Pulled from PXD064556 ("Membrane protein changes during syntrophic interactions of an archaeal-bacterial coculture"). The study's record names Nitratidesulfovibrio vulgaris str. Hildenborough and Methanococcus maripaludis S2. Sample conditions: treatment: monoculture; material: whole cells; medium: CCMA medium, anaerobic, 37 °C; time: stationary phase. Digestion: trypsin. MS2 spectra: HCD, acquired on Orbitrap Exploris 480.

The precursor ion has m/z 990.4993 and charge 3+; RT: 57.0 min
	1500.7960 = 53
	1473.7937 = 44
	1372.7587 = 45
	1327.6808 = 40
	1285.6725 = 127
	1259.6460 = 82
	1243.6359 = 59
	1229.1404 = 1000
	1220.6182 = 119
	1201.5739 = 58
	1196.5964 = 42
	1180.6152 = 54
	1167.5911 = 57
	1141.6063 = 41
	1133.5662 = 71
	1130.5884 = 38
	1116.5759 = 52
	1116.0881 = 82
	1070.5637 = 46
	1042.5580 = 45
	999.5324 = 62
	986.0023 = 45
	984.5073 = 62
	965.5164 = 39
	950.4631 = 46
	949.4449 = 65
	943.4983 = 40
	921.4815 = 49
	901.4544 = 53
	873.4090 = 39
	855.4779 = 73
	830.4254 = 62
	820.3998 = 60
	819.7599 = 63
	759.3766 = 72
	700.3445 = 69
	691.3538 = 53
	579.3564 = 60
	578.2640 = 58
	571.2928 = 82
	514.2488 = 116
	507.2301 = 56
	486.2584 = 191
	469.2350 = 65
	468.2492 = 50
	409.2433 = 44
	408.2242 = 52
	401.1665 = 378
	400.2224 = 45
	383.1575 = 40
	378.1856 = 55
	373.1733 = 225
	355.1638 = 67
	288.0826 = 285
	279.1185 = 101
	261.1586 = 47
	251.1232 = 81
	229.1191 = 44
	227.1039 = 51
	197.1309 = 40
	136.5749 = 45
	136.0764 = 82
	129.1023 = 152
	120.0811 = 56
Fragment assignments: {"y2": 261.1586, "y3": 408.2242, "y4": 571.2928, "y5": 700.3445, "y10": 1259.6460, "y11": 1372.7587, "y12": 1500.7960, "y15^2": 921.4815, "y16^2": 986.0023, "y17^2": 1042.5580, "y18^2": 1116.0881, "y19^2": 1180.6152, "y20^2": 1229.1404, "y21^2": 1285.6725, "b9": 999.5324, "y1-H2O": 129.1023, "y14-H2O^2": 855.4779, "y20-NH3^2": 1220.6182, "b4-NH3": 383.1575, "p-H2O^3": 984.5073, "imm. F": 120.0811, "imm. Y": 136.0764}
First choice: NGDIIPEFIENNLQIFKNAVEYFNK, probability 0.90
Molecular formula: C137H205N33O41 | Calculated mass: 2968.4971 Da | Mass error: -7.1 ppm | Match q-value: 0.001 | Source protein: Phosphoribosylformylglycinamidine synthase subunit PurQ (purQ, Q6M0U0) | Residues: 248-272